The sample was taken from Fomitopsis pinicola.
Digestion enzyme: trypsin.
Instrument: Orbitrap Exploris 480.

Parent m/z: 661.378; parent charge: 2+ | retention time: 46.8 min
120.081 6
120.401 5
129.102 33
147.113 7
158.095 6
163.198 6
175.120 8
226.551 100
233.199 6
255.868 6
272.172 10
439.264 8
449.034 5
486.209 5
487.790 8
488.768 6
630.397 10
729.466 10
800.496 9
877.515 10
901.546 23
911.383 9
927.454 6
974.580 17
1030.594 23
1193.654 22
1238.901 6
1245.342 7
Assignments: {"y1 +R": 175.12, "y6": 630.40, "y7 +V": 729.47, "y8 +A": 800.50, "y9 +T": 901.55, "y10 +E": 1030.59, "y11 +Y": 1193.65, "y1-NH3": 158.10}
Top hit: KYETAVSVVLGR
Chance of being right: 99%
Calculated mass: 1320.7402 Da; Matched intensity: 29%; Cleavages seen: 7 of 11